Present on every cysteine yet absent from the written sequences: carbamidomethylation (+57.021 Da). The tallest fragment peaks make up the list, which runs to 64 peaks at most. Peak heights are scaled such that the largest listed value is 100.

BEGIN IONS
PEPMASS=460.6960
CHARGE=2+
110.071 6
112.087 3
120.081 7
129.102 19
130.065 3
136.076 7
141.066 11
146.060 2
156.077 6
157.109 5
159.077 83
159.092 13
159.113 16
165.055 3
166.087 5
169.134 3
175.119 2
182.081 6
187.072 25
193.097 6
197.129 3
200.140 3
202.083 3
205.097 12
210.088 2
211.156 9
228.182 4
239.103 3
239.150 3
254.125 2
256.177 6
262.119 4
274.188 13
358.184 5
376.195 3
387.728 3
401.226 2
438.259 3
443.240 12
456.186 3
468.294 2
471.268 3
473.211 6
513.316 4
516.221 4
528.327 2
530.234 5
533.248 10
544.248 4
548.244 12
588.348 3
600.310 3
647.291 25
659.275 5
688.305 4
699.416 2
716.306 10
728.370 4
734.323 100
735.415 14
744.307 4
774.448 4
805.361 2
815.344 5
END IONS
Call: DASNRDGW, probability 99%
Mods: none
Formula: C37H53N13O15
Intensity explained: 53%
Bond coverage: 7 of 7
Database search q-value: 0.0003
From protein: DUF3598 domain-containing protein (C05D2.8, O45136)
Protein positions: 105-112
Species: Caenorhabditis elegans
Neutral mass: 919.377 Da
Labelled peaks:
205.10  y1
262.12  y2
533.25  y4
647.29  y5
734.32  y6
805.36  y7
187.07  b2
544.25  b5
659.28  b6
516.22  y4-NH3
159.08  a2
202.08  int(SN)
358.18  int(SNR)
473.21  int(SNRD)
112.09  imm(R-NH3)
159.09  imm(W)

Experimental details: The sample material stems from Caenorhabditis elegans. Conditions of this sample: strain: syp-4::ha(ie29); gfp::cosa-1(meIs8); genotype: HA-tagged SYP-4, GFP-tagged COSA-1; material: meiotic nuclei from germline; time: young adult (48 hours after L1); medium: peptone-enriched nematode growth medium with E. coli OP50; treatment: bait: anti-HA antibody (SYP-4::HA); extract: anti-HA immunoprecipitation, in-gel digestion. Peptides were produced with chymotrypsin as the protease.